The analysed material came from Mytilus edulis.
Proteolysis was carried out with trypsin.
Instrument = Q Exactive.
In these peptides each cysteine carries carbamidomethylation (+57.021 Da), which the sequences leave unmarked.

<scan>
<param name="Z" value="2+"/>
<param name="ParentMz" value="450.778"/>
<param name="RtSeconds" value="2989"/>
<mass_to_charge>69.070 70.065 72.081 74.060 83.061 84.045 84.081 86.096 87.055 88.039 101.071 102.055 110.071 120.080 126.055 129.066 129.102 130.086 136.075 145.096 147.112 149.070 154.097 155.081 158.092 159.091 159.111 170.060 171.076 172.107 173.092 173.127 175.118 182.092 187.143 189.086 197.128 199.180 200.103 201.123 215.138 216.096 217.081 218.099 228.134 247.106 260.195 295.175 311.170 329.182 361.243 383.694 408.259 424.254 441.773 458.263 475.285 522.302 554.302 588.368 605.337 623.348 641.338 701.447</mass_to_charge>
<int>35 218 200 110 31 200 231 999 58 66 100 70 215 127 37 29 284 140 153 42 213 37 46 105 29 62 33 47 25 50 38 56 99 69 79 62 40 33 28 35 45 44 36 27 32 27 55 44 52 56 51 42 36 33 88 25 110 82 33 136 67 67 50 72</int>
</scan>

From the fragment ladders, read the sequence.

The neutral mass is 899.541 Da for the 2+ precursor at m/z 450.778.

y series | from C-terminus | start H2O + H+ (19.018):
y1 147.112: +128.094 = K
y2 260.195: +113.083 = L/I
y3 361.243: +101.048 = T
y4 475.285: +114.042 = N
y5 588.368: +113.083 = L/I
y6 701.447: +113.079 = L/I
Remainder from the last y ion to MH+: 199.10 = a gap (could be A + Q, in either order)

Reading, N- to C-terminus: {199.10}LLNTLK (unresolved stretches are given as masses). I and L are not distinguished.

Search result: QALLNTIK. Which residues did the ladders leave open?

QA accounts for the 199.10 gap (calc. 199.096).
The whole peptide comes to 899.544 Da, against 899.541 measured.

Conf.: 0.99
Peak labels:
* 147.112 = y1
* 260.195 = y2
* 361.243 = y3
* 475.285 = y4
* 588.368 = y5
* 701.447 = y6
* 200.103 = b2
* 129.102 = y1-H2O
* 130.086 = y1-NH3
* 458.263 = y4-NH3
* 182.092 = b2-H2O
* 295.175 = b3-H2O
* 408.259 = b4-H2O
* 522.302 = b5-H2O
* 623.348 = b6-H2O
* 101.071 = a1
* 172.107 = a2
* 441.773 = parent-H2O++
* 187.143 = int(TI-CO)
* 197.128 = int(TI-H2O)
* 215.138 = int(TI)
* 216.096 = int(NT)
* 228.134 = int(LN)
* 311.170 = int(LNT-H2O)
* 329.182 = int(LNT)
* 74.060 = T immonium
* 84.045 = Q-NH3 immonium
* 84.081 = K-NH3 immonium
* 86.096 = L/I immonium
* 87.055 = N immonium